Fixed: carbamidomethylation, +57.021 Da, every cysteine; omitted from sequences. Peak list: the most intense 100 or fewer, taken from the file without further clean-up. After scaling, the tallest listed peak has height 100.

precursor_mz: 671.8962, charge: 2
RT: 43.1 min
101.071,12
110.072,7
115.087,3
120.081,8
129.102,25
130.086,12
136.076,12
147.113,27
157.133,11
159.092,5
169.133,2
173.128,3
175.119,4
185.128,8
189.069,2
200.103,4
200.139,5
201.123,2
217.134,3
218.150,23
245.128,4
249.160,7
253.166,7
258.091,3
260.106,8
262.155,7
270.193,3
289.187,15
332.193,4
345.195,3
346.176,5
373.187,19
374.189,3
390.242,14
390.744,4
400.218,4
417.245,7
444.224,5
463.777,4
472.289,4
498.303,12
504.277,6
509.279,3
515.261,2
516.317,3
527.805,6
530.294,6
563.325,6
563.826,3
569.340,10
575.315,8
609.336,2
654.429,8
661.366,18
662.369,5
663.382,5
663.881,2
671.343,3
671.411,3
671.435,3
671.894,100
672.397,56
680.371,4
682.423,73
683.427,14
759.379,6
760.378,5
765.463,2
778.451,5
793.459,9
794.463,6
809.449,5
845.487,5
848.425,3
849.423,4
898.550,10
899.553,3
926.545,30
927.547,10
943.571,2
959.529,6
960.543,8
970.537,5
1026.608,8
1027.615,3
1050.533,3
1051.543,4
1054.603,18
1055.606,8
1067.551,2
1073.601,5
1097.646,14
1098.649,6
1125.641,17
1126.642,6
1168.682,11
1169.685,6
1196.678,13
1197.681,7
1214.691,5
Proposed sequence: LRLDALPFQAAK
Conf.: near certain
Precursor error: +0.7 ppm | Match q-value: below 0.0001 | Protein: Nebulin-related-anchoring protein (NRAP, Q86VF7) | Organism: Homo sapiens | Order not shown by the fragments: L1-R2, L3-D4
Fragment matches: y1 147.113; y2 218.150; y3 289.187; y4 417.245; y6 661.366; y8 845.487; y10 1073.601; b2 270.193; b4 498.303; b5 569.340; b6 682.423; b7++ 390.242; b8 926.545; b8++ 463.777; b9 1054.603; b9++ 527.805; b10 1125.641; b10++ 563.325; b11 1196.678; y1-H2O 129.102; y1-NH3 130.086; y2-H2O 200.139; y2-NH3 201.123; y4-NH3 400.218; b2-NH3 253.166; a6 654.429; a8 898.550; a9 1026.608; a10 1097.646; a11 1168.682; p-NH3++ 663.382; p++ 671.894; internal-AL-CO 157.133; internal-AL 185.128; internal-QA 200.103; internal-PF-CO 217.134; internal-PF 245.128; internal-PFQ 373.187; internal-PFQA 444.224; internal-PFQAA 515.261; imm. Q 101.071; imm. F 120.081; internal-PFQ isotope 374.189; b7++ isotope 390.744; b10++ isotope 563.826; y6 isotope 662.369; p-NH3++ isotope 663.881; p++ isotope 672.397; b6 isotope 683.427; a8 isotope 899.553; b8 isotope 927.547; a9 isotope 1027.615; b9 isotope 1055.606; a10 isotope 1098.649; b10 isotope 1126.642; a11 isotope 1169.685; b11 isotope 1197.681

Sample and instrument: Taxonomy: Homo sapiens. Sample conditions: material: right atrium biopsy; clinical group: mitral valve regurgitation; fraction: 6. Protein digestion was performed with trypsin. The spectra come from Q Exactive, and fragmentation was by HCD.